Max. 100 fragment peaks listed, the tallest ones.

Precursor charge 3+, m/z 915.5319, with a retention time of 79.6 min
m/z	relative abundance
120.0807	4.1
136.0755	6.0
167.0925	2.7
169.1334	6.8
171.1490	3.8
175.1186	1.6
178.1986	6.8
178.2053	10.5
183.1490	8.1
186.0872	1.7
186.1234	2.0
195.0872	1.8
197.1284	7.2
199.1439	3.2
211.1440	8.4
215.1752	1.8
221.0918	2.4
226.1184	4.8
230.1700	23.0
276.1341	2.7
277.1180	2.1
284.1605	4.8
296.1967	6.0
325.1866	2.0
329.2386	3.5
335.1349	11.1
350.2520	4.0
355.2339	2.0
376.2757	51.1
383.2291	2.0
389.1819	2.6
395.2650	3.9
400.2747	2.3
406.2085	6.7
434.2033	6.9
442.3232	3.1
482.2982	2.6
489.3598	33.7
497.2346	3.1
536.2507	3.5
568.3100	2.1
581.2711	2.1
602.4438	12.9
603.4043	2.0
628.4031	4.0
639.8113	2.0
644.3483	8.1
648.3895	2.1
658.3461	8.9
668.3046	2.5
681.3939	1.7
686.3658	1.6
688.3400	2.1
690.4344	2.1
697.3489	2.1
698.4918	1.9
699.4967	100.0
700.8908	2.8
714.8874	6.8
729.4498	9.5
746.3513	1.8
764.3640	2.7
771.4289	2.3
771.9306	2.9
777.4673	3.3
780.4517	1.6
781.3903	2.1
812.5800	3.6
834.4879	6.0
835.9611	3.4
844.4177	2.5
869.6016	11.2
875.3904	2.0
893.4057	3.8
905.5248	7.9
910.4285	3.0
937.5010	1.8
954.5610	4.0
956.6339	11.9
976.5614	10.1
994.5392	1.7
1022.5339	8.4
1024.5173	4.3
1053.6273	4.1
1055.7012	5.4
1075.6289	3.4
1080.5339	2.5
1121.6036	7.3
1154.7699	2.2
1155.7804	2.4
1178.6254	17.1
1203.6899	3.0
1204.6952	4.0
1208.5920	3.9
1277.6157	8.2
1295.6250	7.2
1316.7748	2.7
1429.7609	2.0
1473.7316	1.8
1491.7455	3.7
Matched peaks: y1 +K(+229.16) 376.2757, y2 +I 489.3598, y3 +L 602.4438, y4 +P 699.4967, y4++ 350.2520, y5 +L 812.5800, y6 +G 869.6016, y7 +S 956.6339, y8 +V 1055.7012, y9 +V 1154.7699, b2 +YG 221.0918, b3 +N 335.1349, b4 +V 434.2033, b5 +F 581.2711, b6 +S 668.3046, b7 +L 781.3903, b8 +E 910.4285, b10 +LG 1080.5339, b11 +Q 1208.5920, b12 +S 1295.6250, b14 +PV 1491.7455, b7-NH3 764.3640, b8-NH3 893.4057, b12-H2O 1277.6157, b14-H2O 1473.7316, a4 406.2085, internal-PV-CO 169.1334, internal-VV-CO 171.1490, internal-LP-CO 183.1490, internal-GQ 186.0872, internal-PV 197.1284, internal-VV 199.1439, internal-LP 211.1440, internal-SPV 284.1605, internal-PVV 296.1967, internal-SPVV 383.2291, internal-PVVV 395.2650, immonium F 120.0807, immonium Y 136.0755, whole tag 230.1700, y9 iso1 1155.7804
Top candidate: YGNVFSLELGQSPVVVVSGLPLIK(+229.16) [0.99]
PTMs: a TMT 6/10/11-plex tag on K24 | Chemical formula: C126[13C]4H211N28[15N]O35 | Error: +0.4 ppm | Intensity explained: 63% | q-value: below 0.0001 | Protein: Cytochrome P450 2J5 (Cyp2j5, O54749) | Residues: 75-98 | Observed mass: 2743.574 Da | Stretches of unproven order: Y1-G2, L9-G10, P13-V14

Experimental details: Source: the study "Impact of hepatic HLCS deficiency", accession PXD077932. Biological source: Mus musculus. Sample conditions: run type: fraction series; material: liver; genotype: Hlcs floxed; time: 24 h fasted; tmt mix: eGFP-injected control and iCre-injected Hlcs liver knockout; fraction: 12. Protease: trypsin. The peptide ions were fragmented by HCD; the mass spectrometer was Orbitrap Fusion Lumos.